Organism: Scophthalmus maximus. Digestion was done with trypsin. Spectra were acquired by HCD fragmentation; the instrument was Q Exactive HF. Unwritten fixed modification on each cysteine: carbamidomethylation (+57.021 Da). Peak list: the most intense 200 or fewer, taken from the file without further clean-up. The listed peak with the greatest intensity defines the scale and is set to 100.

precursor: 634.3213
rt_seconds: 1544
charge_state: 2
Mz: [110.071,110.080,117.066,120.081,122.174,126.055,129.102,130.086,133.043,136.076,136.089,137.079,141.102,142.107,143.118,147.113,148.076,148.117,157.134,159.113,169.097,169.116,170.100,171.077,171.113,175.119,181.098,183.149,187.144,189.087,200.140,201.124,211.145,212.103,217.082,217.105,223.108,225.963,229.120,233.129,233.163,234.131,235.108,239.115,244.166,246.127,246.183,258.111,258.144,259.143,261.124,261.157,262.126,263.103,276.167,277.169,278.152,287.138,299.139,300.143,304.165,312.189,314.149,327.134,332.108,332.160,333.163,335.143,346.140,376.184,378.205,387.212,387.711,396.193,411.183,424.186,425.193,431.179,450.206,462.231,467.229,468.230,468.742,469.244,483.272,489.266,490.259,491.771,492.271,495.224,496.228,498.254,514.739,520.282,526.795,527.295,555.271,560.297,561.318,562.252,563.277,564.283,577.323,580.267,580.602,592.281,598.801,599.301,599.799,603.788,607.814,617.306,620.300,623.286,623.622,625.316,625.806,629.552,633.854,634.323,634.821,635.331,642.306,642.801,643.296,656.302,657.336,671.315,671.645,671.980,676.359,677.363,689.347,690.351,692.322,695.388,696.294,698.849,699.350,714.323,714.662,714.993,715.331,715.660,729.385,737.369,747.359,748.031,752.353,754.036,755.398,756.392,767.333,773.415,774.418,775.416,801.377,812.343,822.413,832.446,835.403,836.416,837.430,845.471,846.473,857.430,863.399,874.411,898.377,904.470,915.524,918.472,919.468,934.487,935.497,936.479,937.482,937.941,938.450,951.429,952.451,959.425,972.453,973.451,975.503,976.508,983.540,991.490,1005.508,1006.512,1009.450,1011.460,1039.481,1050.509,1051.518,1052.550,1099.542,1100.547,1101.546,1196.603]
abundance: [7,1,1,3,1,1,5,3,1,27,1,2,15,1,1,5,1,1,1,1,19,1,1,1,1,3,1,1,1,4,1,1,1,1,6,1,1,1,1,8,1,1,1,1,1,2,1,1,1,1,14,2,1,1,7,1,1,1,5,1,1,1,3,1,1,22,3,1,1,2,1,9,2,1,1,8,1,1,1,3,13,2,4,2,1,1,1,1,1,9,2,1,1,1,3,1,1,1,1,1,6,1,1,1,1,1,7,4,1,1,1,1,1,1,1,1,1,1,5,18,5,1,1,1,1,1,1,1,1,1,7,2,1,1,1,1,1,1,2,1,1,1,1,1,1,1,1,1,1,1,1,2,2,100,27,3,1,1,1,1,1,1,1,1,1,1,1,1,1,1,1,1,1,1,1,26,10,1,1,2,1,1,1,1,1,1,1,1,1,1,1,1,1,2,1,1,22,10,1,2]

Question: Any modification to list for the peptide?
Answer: Modifications to report: none.

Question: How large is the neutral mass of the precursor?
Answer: By the relation M = (m/z − 1.00728) × 2, M is 1266.628 Da.

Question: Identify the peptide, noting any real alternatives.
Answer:
1) APYYPLTGETR 99%

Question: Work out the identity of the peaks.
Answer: 136.08 = Imm-Y; 137.08 = Imm-Y M+1; 141.10 = a2; 142.11 = a2 M+1; 169.10 = b2; 170.10 = b2 M+1; 175.12 = y1; 183.15 = int PL-CO; 211.15 = int PL; 233.13 = int PY-CO; 234.13 = int PY-CO M+1; 259.14 = y2-NH3; 261.12 = int PY; 262.13 = int PY M+1; 276.17 = y2; 277.17 = y2 M+1; 299.14 = int YY-CO; 300.14 = int YY-CO M+1; 304.17 = a3; 312.19 = int PLT; 314.15 = b3-H2O; 327.13 = int YY; 332.16 = b3; 333.16 = b3 M+1; 378.21 = y7-H2O 2+; 387.21 = y7 2+; 387.71 = y7 2+ M+1; 424.19 = int PYY; 425.19 = int PYY M+1; 462.23 = y4; 467.23 = a4; 468.23 = a4 M+1; 468.74 = y8 2+; 469.24 = y8 2+ M+1; 495.22 = b4; 496.23 = b4 M+1; 498.25 = int PLTGE; 563.28 = y5; 564.28 = a5; 592.28 = b5; 598.80 = y10 2+; 599.30 = int PLTGET; 625.32 = precursor-H2O 2+; 625.81 = precursor-NH3 2+; 634.32 = precursor 2+; 634.82 = precursor 2+ M+1; 676.36 = y6; 677.36 = y6 M+1; 755.40 = y7-H2O; 756.39 = y7-NH3; 773.42 = y7; 774.42 = y7 M+1; 775.42 = y7 M+2; 918.47 = y8-H2O; 936.48 = y8; 937.48 = y8 M+1; 1099.54 = y9; 1100.55 = y9 M+1; 1101.55 = y9 M+2; 1196.60 = y10